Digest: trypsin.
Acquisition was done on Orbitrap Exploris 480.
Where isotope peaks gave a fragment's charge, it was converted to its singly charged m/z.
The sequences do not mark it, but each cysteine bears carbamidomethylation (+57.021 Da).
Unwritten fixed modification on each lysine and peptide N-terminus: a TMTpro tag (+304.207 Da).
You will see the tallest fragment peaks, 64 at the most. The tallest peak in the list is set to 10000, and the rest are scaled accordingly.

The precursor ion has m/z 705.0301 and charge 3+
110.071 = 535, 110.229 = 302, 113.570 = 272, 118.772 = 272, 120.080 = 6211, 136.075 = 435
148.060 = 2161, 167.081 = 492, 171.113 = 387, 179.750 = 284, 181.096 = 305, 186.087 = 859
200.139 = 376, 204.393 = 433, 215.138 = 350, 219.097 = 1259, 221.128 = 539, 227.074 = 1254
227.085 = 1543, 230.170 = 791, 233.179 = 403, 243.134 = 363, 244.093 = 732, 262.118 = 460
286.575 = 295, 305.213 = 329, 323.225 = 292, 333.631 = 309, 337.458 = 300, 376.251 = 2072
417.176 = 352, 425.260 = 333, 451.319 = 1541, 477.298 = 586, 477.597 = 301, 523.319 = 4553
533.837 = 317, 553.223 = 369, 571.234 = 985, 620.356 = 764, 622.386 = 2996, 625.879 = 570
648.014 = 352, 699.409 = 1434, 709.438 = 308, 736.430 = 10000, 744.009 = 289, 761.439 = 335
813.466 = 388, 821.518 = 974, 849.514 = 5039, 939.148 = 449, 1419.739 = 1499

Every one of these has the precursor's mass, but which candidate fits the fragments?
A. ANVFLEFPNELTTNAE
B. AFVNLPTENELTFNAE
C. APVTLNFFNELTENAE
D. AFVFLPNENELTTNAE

B (AFVNLPTENELTFNAE).

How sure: very high, 99%
Peaks accounted for:
- 120.080: imm. F
- 148.060: y1
- 186.087: int NA
- 215.138: int LT
- 219.097: y2
- 243.134: int EL
- 244.093: int EN
- 262.118: int FN
- 305.213: tag ion
- 376.251: b1
- 523.319: b2
- 571.234: int PTENE
- 622.386: b3
- 736.430: b4
- 821.518: a5
- 849.514: b5
- 1419.739: b10